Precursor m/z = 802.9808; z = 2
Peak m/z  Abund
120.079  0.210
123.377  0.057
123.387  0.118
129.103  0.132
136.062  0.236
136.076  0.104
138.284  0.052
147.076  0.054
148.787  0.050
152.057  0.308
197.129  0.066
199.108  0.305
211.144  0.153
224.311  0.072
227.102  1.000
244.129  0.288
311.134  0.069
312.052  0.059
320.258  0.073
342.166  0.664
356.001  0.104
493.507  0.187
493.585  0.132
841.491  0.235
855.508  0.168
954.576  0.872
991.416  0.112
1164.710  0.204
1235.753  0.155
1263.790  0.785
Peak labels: 342.166 [y3], 197.129 [b2], 841.491 [b8], 954.576 [b9], 1164.710 [b11], 1263.790 [b12], 227.102 [y2-H2O], 211.144 [internal PL], 120.079 [Imm-F]
Putative peptide: VPLKGQAFLPLVPEP
Confidence in the match: high
Modifications: none
Monoisotopic mass: 1603.9338 Da
Matched intensity: 60%
Backbone bonds with an ion: 5 of 14
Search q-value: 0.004
Protein match: Polyamine-transporting ATPase 13A2 (ATP13A2, Q9NQ11)
Location: 529-543
Protein's organism: Homo sapiens
Residues whose order the peaks leave open: V1-P2, L3-F8, P10-L11, P13-P15

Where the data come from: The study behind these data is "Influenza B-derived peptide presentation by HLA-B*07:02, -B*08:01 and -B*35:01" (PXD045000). The sample material stems from Homo sapiens. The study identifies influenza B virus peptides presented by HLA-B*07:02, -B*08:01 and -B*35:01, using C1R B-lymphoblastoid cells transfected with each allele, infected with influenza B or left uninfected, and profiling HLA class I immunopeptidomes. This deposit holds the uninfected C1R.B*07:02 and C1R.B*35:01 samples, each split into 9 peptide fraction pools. Sample details: strain: C1R.B*35:01; material: B-lymphoblastoid cells; genotype: transfected with HLA-B*35:01; treatment: uninfected; extract: HLA class I peptides immunopurified with W6/32 antibody; fraction: pool 6. Measurement was carried out with no protease digestion. The instrument used was Q Exactive.